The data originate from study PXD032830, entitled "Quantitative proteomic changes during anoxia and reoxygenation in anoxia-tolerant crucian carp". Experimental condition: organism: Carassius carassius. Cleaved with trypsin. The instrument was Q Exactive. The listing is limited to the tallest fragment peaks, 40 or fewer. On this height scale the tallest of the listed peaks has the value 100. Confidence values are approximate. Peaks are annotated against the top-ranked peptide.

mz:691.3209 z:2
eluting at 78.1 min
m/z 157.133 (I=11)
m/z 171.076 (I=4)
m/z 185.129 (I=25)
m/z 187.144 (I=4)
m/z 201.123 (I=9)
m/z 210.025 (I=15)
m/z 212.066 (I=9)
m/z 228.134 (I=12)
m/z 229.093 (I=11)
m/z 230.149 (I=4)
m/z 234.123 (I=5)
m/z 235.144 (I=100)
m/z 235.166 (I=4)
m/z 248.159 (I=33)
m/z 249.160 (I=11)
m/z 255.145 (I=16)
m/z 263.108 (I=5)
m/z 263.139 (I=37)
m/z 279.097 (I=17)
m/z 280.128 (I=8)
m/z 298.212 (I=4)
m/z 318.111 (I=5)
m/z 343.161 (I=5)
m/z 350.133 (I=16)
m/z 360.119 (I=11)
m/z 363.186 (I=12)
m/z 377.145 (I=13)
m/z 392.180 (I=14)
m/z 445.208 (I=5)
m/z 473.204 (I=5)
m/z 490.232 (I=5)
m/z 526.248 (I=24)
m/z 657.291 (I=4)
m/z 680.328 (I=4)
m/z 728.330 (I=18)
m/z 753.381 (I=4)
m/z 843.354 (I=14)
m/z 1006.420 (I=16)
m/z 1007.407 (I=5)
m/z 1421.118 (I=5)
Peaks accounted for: 248.159: y2 +TK, 363.186: y3 +D, 526.248: y4 +Y, 657.291: y5 +M, 728.330: y6 +A, 843.354: y7 +D, 1006.420: y8 +Y, 263.139: b2 +YV, 230.149: y2-18, 235.144: a2, 279.097: internal YD, 318.111: internal DAM, 350.133: internal YDA, 392.180: internal LYD
Proposed peptide: YVLYDAMYDTK 99%
Modifications: none
Precursor error: +0.1 ppm
Matched intensity: 59%
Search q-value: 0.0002
Observed mass: 1380.627 Da
Residues whose order the peaks leave open: Y1-V2, T10-K11